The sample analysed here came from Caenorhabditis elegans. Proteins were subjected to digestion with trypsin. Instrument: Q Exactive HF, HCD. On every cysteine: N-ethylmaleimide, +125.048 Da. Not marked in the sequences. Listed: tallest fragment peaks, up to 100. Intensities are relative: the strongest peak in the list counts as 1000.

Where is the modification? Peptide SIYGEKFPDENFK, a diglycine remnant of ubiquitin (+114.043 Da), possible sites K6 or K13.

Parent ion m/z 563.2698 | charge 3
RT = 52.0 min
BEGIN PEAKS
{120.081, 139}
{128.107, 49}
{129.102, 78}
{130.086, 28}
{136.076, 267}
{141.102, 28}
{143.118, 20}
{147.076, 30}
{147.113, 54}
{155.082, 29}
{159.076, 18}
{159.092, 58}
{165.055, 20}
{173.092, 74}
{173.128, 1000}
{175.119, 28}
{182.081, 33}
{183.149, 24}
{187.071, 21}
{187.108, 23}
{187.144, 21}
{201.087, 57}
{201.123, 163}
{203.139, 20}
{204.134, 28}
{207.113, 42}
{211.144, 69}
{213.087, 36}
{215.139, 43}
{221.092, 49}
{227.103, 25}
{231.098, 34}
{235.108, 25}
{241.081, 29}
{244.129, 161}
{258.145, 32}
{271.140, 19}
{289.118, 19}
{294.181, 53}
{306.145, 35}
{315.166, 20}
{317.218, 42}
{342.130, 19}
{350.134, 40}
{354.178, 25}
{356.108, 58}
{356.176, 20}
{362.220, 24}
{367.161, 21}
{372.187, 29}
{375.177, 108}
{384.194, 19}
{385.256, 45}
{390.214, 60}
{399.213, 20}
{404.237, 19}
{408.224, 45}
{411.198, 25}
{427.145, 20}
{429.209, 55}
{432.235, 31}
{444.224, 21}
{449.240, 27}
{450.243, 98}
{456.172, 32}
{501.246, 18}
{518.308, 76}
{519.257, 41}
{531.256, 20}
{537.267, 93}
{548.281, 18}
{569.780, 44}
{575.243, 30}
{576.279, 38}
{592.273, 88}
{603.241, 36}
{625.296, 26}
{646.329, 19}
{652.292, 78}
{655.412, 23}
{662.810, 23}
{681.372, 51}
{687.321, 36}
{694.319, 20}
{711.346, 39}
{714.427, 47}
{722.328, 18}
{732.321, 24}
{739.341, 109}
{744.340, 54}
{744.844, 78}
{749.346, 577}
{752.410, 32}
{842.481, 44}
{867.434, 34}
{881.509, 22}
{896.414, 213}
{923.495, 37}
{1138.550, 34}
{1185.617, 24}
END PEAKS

It is K6, and not K13, that fits y6 2+ at 375.177, y6 at 749.346 and y7 at 896.414. The residue carrying it is K6: SIYGEK(+114.04)FPDENFK.

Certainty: 0.99
Peak identities: 147.113 y1, 294.181 y2, 408.224 y3, 537.267 y4, 652.292 y5, 749.346 y6, 375.177 y6 2+, 896.414 y7, 1138.550 y8, 569.780 y8 2+, 662.810 y10 2+, 744.340 y11 2+, 201.123 b2, 129.102 y1-H2O, 130.086 y1-NH3, 390.214 y3-H2O, 519.257 y4-H2O, 732.321 y6-NH3, 625.296 y9-H2O 2+, 173.128 a2, 159.076 internal GE-CO, 187.071 internal GE, 213.087 internal PD, 221.092 internal YG, 342.130 internal PDE, 350.134 internal YGE, 354.178 internal EK(+114.04)-H2O, 372.187 internal EK(+114.04), 411.198 internal GEK(+114.04)-H2O, 429.209 internal GEK(+114.04), 456.172 internal PDEN, 576.279 internal GEK(+114.04)F, 592.273 internal YGEK(+114.04), 603.241 internal PDENF, 120.081 F immonium, 136.076 Y immonium, 744.844 y11 2+ M+1